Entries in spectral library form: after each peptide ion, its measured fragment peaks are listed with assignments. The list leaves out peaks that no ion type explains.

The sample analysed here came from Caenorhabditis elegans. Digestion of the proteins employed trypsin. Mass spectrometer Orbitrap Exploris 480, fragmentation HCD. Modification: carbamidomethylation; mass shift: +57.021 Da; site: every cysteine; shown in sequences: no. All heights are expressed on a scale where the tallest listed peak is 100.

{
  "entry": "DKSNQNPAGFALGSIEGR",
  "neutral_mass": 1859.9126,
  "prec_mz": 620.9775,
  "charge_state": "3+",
  "peaks": [[1130.507,16,"b11"],[1006.538,22,"y10"],[949.495,11,"y9"],[912.412,24,"b9"],[802.439,31,"y8"],[731.399,51,"y7"],[687.304,18,"b6"],[618.319,100,"y6"],[561.299,25,"y5"],[530.239,10,"b10 2+"],[456.711,11,"b9 2+"],[392.678,13,"b7 2+"],[232.139,12,"y2"],[175.118,18,"y1"],[120.080,62,"F immonium"]]
}
Conf.: almost certain

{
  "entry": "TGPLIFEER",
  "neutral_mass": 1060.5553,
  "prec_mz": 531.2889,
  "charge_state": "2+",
  "peaks": [[960.507,8,"y8"],[903.490,21,"y7"],[806.437,41,"y6"],[693.353,100,"y5"],[675.337,9,"y5-H2O"],[580.270,94,"y4"],[563.246,5,"y4-NH3"],[482.292,5,"b5"],[452.249,44,"y7 2+"],[433.202,10,"y3"],[369.212,13,"b4"],[341.217,18,"a4"],[304.159,20,"y2"],[268.166,10,"int GPL"],[256.128,22,"b3"],[175.118,36,"y1"],[159.076,14,"b2"],[141.065,8,"b2-H2O"],[131.081,11,"a2"],[120.080,53,"F immonium"]]
}
Conf.: highly likely

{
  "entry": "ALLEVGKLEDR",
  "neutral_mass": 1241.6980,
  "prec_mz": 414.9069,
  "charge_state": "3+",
  "peaks": [[945.494,11,"y8"],[927.483,1,"y8-H2O"],[816.453,34,"y7"],[799.430,2,"y7-NH3"],[717.386,56,"y6"],[660.361,8,"y5"],[586.335,4,"y10 2+"],[532.270,30,"y4"],[529.792,46,"y9 2+"],[520.785,2,"y9-H2O 2+"],[473.251,26,"y8 2+"],[464.246,31,"y8-H2O 2+"],[419.186,11,"y3"],[408.730,40,"y7 2+"],[399.723,1,"y7-H2O 2+"],[398.275,2,"int VGKL"],[359.196,19,"y6 2+"],[356.217,2,"int LLE"],[342.201,3,"int LEV"],[330.686,6,"y5 2+"],[322.173,1,"y5-NH3 2+"],[298.211,2,"b3"],[290.144,13,"y2"],[285.191,2,"int VGK"],[243.133,42,"int LE"],[229.116,2,"int EV"],[227.174,5,"int LL"],[215.138,30,"int LE-CO"],[211.107,2,"int EV-H2O"],[201.123,13,"int EV-CO"],[199.179,10,"int LL-CO"],[186.122,15,"int GK"],[185.128,32,"b2"],[175.118,18,"y1"],[157.133,100,"a2"]]
}
Conf.: almost certain